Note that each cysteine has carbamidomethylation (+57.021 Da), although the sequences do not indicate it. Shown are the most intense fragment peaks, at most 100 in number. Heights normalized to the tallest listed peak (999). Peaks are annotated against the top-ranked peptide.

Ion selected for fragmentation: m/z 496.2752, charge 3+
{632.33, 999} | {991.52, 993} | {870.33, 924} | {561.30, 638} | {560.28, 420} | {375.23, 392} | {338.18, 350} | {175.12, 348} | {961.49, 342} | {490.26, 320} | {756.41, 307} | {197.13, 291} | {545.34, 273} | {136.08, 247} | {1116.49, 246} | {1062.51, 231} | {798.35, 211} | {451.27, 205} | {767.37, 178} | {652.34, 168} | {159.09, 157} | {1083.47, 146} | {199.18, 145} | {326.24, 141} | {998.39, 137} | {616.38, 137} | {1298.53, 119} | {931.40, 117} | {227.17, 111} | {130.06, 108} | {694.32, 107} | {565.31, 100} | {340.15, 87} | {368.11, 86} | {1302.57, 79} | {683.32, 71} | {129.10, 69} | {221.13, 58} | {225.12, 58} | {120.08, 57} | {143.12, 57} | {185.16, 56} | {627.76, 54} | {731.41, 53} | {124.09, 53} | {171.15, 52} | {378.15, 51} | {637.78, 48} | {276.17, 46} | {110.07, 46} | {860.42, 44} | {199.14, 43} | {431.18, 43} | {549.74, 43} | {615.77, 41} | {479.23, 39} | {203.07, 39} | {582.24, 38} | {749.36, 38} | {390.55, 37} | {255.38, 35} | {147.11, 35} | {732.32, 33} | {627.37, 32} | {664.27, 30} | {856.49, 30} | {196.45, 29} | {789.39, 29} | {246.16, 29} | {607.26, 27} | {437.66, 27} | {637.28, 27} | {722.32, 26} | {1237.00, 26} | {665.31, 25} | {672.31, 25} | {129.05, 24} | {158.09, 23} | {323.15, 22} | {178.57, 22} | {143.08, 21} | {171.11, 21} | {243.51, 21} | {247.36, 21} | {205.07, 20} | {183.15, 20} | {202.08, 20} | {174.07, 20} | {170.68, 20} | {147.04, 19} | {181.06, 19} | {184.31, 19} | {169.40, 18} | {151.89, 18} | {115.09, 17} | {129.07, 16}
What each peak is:
* 175.12 = y1 +R
* 375.23 = y3 +TV
* 490.26 = y4 +D
* 561.30 = y5 +A
* 632.33 = y6 +A
* 731.41 = y7 +V
* 1062.51 = y10 +SDE
* 227.17 = b2 +II
* 326.24 = b3 +V
* 627.37 = b6 +VSD
* 756.41 = b7 +E
* 158.09 = y1-17
* 479.23 = y9-18^2
* 199.18 = a2
* 431.18 = int VSDE
Best hit: IIVVSDEVAADTVR
Est. probability: 99%
Modifications: none
Chemical formula: C64H111N17O23
Theoretical neutral mass: 1485.8039 Da
Backbone bonds with an ion: 10 of 13

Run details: Digest: trypsin. What were the spectra measured on? Orbitrap Fusion Lumos. Where isotope peaks gave a fragment's charge, it was converted to its singly charged m/z.